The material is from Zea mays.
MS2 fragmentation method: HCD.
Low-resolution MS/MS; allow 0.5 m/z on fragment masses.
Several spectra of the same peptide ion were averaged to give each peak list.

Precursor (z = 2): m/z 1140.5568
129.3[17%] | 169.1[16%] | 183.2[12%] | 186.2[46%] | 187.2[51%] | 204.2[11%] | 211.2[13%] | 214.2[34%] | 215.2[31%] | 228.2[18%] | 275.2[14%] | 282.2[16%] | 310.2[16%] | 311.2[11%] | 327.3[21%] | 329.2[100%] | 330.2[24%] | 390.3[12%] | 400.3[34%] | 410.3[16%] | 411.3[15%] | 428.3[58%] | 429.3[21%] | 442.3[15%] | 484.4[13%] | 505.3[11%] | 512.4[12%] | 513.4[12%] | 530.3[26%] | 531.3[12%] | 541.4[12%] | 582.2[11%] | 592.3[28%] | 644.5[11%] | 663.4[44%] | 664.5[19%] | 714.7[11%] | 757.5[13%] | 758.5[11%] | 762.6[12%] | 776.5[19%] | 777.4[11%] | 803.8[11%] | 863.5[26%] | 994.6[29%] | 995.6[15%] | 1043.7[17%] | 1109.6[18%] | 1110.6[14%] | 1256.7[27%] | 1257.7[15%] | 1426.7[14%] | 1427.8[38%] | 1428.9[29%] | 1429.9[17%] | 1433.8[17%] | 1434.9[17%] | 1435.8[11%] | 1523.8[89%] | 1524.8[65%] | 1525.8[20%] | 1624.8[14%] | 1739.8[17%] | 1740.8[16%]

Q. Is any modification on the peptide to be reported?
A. Modifications to report: none.

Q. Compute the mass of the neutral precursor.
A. Taking the proton mass 1.00728 off the m/z and then multiplying by 2 gives 2279.099 Da.

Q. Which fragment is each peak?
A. y2-H2O 186.2, a2 187.2, y2 204.2, y3 275.2, b3 329.2, y4 390.3, a4 400.3, b4-H2O 410.3, b4 428.3, b4 M+1 429.3, y5 505.3, b5 541.4, y6 592.3, y7 663.4, y7 M+1 664.5, b7 757.5, y15++ 762.6, y8 776.5, y8 M+1 777.4, y9 863.5, y10 994.6, y10 M+1 995.6, y11 1109.6, y11 M+1 1110.6, y12 1256.7, y12 M+1 1257.7, y14 1426.7, y15 1523.8, y15 M+1 1524.8, y16 1624.8, y17 1739.8, y17 M+1 1740.8

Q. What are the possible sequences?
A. TINVIDTPGLFDMSIASDDAGK, probability 99%

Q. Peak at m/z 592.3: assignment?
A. m/z 592.3, ion y6, the last 6 residues (SDDAGK), charge 1+.